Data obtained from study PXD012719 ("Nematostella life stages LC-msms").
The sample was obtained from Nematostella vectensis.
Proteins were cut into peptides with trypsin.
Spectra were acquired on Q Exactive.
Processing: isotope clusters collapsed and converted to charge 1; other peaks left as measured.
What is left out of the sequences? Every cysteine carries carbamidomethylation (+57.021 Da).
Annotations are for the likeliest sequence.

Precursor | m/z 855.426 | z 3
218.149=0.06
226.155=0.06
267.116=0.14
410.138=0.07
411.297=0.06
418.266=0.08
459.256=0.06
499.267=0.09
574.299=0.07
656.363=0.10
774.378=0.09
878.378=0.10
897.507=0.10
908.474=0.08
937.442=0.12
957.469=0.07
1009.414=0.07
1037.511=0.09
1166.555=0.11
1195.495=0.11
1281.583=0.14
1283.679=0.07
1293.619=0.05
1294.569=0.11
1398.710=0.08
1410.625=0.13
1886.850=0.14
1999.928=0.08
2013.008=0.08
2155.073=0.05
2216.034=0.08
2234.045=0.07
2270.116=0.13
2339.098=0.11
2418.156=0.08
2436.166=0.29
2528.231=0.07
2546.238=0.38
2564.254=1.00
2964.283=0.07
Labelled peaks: 218.149 y2, 418.266 y4, 908.474 y8, 1037.511 y9, 1166.555 y10, 1281.583 y11, 1410.625 y12, 2339.098 y20, 2436.166 y21, 226.155 b2, 656.363 b6, 1283.679 b11, 1398.710 b12, 1886.850 b16, 1999.928 b17, 2234.045 b19, 2418.156 b21, 2216.034 b19-18, 2564.254 parent
Possible sequences:
1. KPSETLKEQLEDEEDDLFSLAK 99%
Mods: none; Monoisotopic mass: 2563.2541 Da; Explained intensity: 58%; Bonds covered: 14 of 21; Protein: PX domain-containing protein (NEMVEDRAFT_v1g220885, A7T1E5); Position in protein: 138-159; Protein's organism: Nematostella vectensis; Order not fixed by the main ion series: S3-L6, K7-L10